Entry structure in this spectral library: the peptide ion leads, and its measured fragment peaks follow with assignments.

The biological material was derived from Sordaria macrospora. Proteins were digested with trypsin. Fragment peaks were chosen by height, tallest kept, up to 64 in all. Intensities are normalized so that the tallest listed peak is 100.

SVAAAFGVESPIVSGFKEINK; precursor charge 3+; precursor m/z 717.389
- 1231.702	100 <y11>
- 159.113	69 <a2>
- 258.145	51 <b3>
- 922.500	47 <y8>
- 187.107	46 <b2>
- 1318.735	40 <y12>
- 1603.859	33 <y15>
- 1021.565	27 <y9>
- 382.208	20 <b5-H2O>
- 311.171	18 <b4-H2O>
- 329.181	17 <b4>
- 1447.780	17 <y13>
- 427.215	15 <int(ESPI)>
- 835.465	15 <y7>
- 724.891	14
- 876.469	14
- 1750.926	14 <y16>
- 802.935	13
- 261.156	12 <y2>
- 911.995	11
- 276.135	10 <int(AFG)>
- 157.094	10
- 183.148	9 <int(PI-CO)>
- 616.857	9
- 774.433	9
- 283.140	9
- 240.133	8 <b3-H2O>
- 1214.679	8 <y11-NH3>
- 211.144	8 <int(PI)>
- 858.432	8
- 400.218	7 <b5>
- 983.024	7
- 286.139	7 <int(GVE)>
- 724.390	6 <y13 2+>
- 660.374	6
- 374.238	6 <y3>
- 503.278	6 <y4>
- 631.377	5 <y5>
- 905.476	5 <y8-NH3>
- 191.118	5 <int(AF-CO)>
- 196.990	5
- 284.161	5
- 373.176	5
- 333.192	5 <int(GFK)>
- 1134.646	4 <y10>
- 1430.772	4
- 301.185	4 <a4>
- 347.167	4
- 971.545	4
- 304.164	4 <int(FGV)>
- 947.511	4
- 433.206	4 <int(FGVE)>
- 219.112	4 <int(AF)>
- 213.122	4
- 169.097	4 <b2-H2O>
- 761.415	3 <y6-NH3>
- 1233.686	3
- 310.211	3 <int(PIV)>
- 347.208	3
- 662.345	3
- 1086.586	3
- 355.201	3
- 773.933	3 <y14 2+>
- 316.154	3
Estimated confidence: 99%

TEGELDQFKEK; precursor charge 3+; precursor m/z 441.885
- 219.174	100
- 129.102	67 <y1-H2O>
- 203.102	63 <a2>
- 147.113	33 <y1>
- 568.382	32
- 669.428	30
- 187.071	29
- 794.400	28 <y6>
- 163.112	27
- 110.071	24
- 159.076	24
- 102.056	22 <E immonium>
- 169.134	21
- 326.213	20
- 136.076	19
- 130.086	18 <y1-NH3>
- 279.134	18
- 101.071	18 <Q immonium>
- 197.128	18
- 168.065	17
- 157.133	17
- 185.092	16
- 231.097	16 <b2>
- 233.132	16
- 120.081	16 <F immonium>
- 215.139	15
- 410.218	15
- 185.128	15
- 187.144	14
- 175.119	13
- 679.377	13 <y5>
- 770.475	12
- 141.066	12
- 129.055	10
- 547.782	9
- 258.145	8 <y2-H2O>
- 907.501	8
- 471.331	7
- 185.164	7
- 298.177	7
- 415.866	7
- 623.308	7
- 685.297	7
- 293.124	7
- 201.124	6
- 746.371	6
- 171.112	6
- 285.227	6
- 126.434	6
- 454.749	6
- 198.544	5
- 126.458	5
- 159.091	5
- 404.249	5 <y3>
- 161.092	5
- 1024.509	5
- 551.312	5 <y4>
- 621.307	5
- 620.280	5
- 517.250	5
- 357.180	5
- 275.208	5
- 494.266	5
- 497.676	5
Estimated confidence: 99%

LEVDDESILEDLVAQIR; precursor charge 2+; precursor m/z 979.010
- 1056.600	100 <y9>
- 943.518	63 <y8>
- 243.133	54 <b2>
- 487.298	51 <y4>
- 814.484	38 <y7>
- 1256.717	37 <y11>
- 1616.806	36
- 1170.691	28
- 699.450	23 <y6>
- 586.367	23 <y5>
- 215.139	20 <a2>
- 1169.704	18
- 1501.800	17
- 1386.765	15
- 175.119	13 <y1>
- 416.260	12 <y3>
- 1715.852	11
- 288.203	10 <y2>
- 542.209	8
- 330.130	8 <int(VDD)>
- 459.174	7 <int(EVDD)>
- 770.317	6 <b7-H2O>
- 245.077	6 <int(DE)>
- 425.238	5
- 1385.739	5
- 342.202	4 <b3>
- 1500.781	4 <y13>
- 360.104	4 <int(DDE)>
- 312.155	4
- 752.312	4
- 673.301	4
- 429.124	3
- 427.181	3
- 572.257	3 <b5>
- 1368.728	3 <y12-NH3>
- 457.229	3 <b4>
- 1316.057	3
- 1598.803	3 <y14-NH3>
- 802.348	3
- 344.146	3 <int(EVD)>
- 771.307	3
- 314.098	3 <int(DES-H2O)>
- 1239.696	3 <y11-NH3>
- 943.327	2
- 788.338	2 <b7>
- 231.060	2 <int(DD)>
- 1037.879	2
- 1130.531	2
- 641.274	2
- 455.176	2
- 332.108	2 <int(DES)>
- 602.223	2
- 411.222	2
- 473.192	2
- 279.173	2
- 546.208	2
- 326.134	2 <int(EVD-H2O)>
- 299.280	2
- 201.124	2 <int(SI)>
- 413.161	2
- 301.781	1
- 136.074	1
Estimated confidence: 99%

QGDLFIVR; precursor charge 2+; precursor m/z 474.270
- 465.264	100 <precursor-H2O 2+>
- 534.340	85 <y4>
- 86.097	82 <L/I immonium>
- 387.272	63 <y3>
- 175.119	43 <y1>
- 274.187	32 <y2>
- 647.423	23 <y5>
- 369.176	21
- 762.452	18 <y6>
- 120.081	17 <F immonium>
- 283.104	17 <b3-H2O>
- 168.077	12 <b2-H2O>
- 101.071	12 <a1>
- 84.045	12 <Q-NH3 immonium>
- 397.173	12 <b4-NH3>
- 284.087	11 <b3-NH3>
- 72.081	10 <V immonium>
- 819.474	8 <y7>
- 169.061	8 <b2-NH3>
- 656.336	8 <b6-H2O>
- 543.254	8 <b5-H2O>
- 233.166	7 <int(LF-CO)>
- 257.161	7 <y2-NH3>
- 140.081	7
- 201.123	7
- 70.065	6
- 158.092	6 <a2>
- 83.061	6
- 911.502	6
- 396.188	5 <b4-H2O>
- 261.159	5 <int(LF)>
- 544.239	5 <b5-NH3>
- 136.076	4
- 141.066	4
- 186.088	4 <b2>
- 88.040	4 <D immonium>
- 301.113	3 <b3>
- 116.071	3
- 301.790	3
- 351.164	3
- 147.113	3
- 185.166	3
- 498.233	2
- 515.256	2
- 516.248	2
- 755.409	2 <b7-H2O>
- 211.119	2
- 370.244	2 <y3-NH3>
- 142.097	2
- 129.103	2
- 126.452	1
- 74.061	1
- 183.113	1
- 584.424	1
- 112.087	1 <R-NH3 immonium>
- 442.271	1
- 84.081	1
- 764.349	1
- 376.187	1 <int(DLF)>
- 324.218	1 <y5 2+>
- 115.086	1
Estimated confidence: 99%

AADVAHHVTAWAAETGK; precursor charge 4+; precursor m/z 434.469
- 159.091	100 <W immonium>
- 505.261	74 <y5>
- 973.483	74 <b10>
- 305.182	69 <y3>
- 130.065	62
- 576.298	47 <y6>
- 416.213	47 <y4-H2O>
- 204.134	44 <y2>
- 902.446	35 <b9>
- 955.472	34 <b10-H2O>
- 884.434	33 <b9-H2O>
- 143.082	31 <b2>
- 129.102	31 <y1-H2O>
- 1230.599	28 <b12>
- 702.331	28 <b7>
- 258.107	23 <b3>
- 147.113	19 <y1>
- 187.107	19 <y2-NH3>
- 1030.489	17
- 187.087	15
- 173.092	12 <int(TA)>
- 130.086	12 <y1-NH3>
- 1131.555	11
- 186.123	11 <y2-H2O>
- 1042.503	11
- 742.361	11
- 831.409	10
- 201.087	10 <int(AE)>
- 801.397	10 <b8>
- 132.081	10
- 560.256	10
- 659.325	10
- 398.201	9
- 989.494	8
- 813.394	8
- 213.102	7
- 558.288	7 <y6-H2O>
- 762.375	7 <y7>
- 329.180	7 <a4>
- 196.665	7
- 1101.531	7
- 546.280	6
- 674.333	6 <a7>
- 168.080	6
- 580.282	6 <b11 2+>
- 387.205	6
- 565.276	6 <b6>
- 407.202	6
- 617.315	5
- 401.201	5 <b8 2+>
- 170.060	5
- 346.162	5 <int(AHH)>
- 528.269	5
- 230.130	4
- 716.365	4
- 803.395	3
- 760.377	3
- 209.103	3 <y4-NH3 2+>
- 445.228	3 <int(VAHH)>
- 874.424	3
- 833.409	3 <y8>
- 599.299	3
- 357.175	3 <b4>
- 237.135	3 <int(HV)>
Estimated confidence: 99%

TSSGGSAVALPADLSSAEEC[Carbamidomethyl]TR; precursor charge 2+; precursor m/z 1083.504
- 1335.582	100 <y12>
- 1520.705	30
- 1448.667	18 <y13>
- 1519.713	13 <y14>
- 1052.471	11 <y9>
- 1619.779	7 <y15 13C>
- 700.324	7 <b9-H2O>
- 813.412	6 <b10-H2O>
- 1618.776	6 <y15>
- 530.218	6 <b7-H2O>
- 939.384	5 <y8>
- 718.339	5 <b9>
- 512.208	5
- 1337.572	4
- 682.317	4
- 629.287	4 <b8-H2O>
- 1318.567	4 <y12-NH3>
- 647.299	4 <b8>
- 831.421	4 <b10>
- 1167.489	4 <y10>
- 795.398	4
- 611.278	4
- 548.232	3 <b7>
- 565.238	3 <y4>
- 1690.808	3 <y16 13C>
- 715.367	2
- 852.350	2 <y7>
- 1689.805	2 <y16>
- 546.253	2
- 619.293	2
- 714.332	2
- 1239.547	2 <y11 13C>
- 1521.666	2
- 528.237	2
- 1238.534	2 <y11>
- 1777.833	1
- 853.343	1
- 765.321	1 <y6>
- 436.198	1 <y3>
- 601.258	1
- 664.306	1
- 429.170	1
- 599.283	1
- 1317.576	1 <y12-H2O>
- 602.272	1
- 342.142	1
- 643.328	1
- 459.220	1
- 494.204	1
- 495.194	1
- 696.340	1
Estimated confidence: 99%